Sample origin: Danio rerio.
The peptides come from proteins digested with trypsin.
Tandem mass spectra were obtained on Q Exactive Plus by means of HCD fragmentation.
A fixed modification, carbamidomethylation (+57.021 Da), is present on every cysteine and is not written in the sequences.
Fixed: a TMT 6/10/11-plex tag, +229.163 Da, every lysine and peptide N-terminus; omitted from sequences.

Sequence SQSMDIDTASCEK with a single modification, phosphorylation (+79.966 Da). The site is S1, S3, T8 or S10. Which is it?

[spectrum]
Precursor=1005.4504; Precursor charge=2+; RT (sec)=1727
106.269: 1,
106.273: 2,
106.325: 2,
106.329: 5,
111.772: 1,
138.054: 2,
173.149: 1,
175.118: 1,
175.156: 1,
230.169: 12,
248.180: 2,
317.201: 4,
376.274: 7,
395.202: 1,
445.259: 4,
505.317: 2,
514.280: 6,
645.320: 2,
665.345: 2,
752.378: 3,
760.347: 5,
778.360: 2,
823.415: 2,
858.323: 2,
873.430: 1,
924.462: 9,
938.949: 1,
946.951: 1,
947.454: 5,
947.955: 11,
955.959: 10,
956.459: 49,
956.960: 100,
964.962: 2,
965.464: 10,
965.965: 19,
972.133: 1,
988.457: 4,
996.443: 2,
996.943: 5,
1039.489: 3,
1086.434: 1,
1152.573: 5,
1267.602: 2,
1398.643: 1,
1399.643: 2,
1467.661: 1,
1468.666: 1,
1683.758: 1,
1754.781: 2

It is on S3, making the peptide SQS(ph)MDIDTASCEK. S3, not S1, is consistent with b1 at 317.201 and b2 at 445.259. S3 fits y6 at 924.462, y7 at 1039.489 and y8 at 1152.573; the alternative, T8, fails to. Putting the modification on S3 matches y6 at 924.462, y7 at 1039.489 and y8 at 1152.573; putting it on S10 does not.

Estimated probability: 0.99
Labelled peaks: [(956.960, "prec-H3PO4++ isotope"), (956.459, "prec-H3PO4++"), (230.169, "whole tag"), (924.462, "y6"), (376.274, "y1"), (514.280, "b3-H3PO4"), (996.943, "prec-NH3++"), (760.347, "b5-H3PO4"), (1152.573, "y8"), (988.457, "b7-H3PO4"), (445.259, "b2"), (317.201, "b1"), (1039.489, "y7"), (752.378, "y4"), (645.320, "b4-H3PO4"), (996.443, "prec-H2O++"), (823.415, "y5"), (858.323, "b5"), (665.345, "y3"), (1399.643, "y10 isotope"), (505.317, "y2"), (1267.602, "y9"), (1086.434, "b7"), (1468.666, "y11-H3PO4 isotope"), (1398.643, "y10"), (1467.661, "y11-H3PO4"), (873.430, "b6-H3PO4")]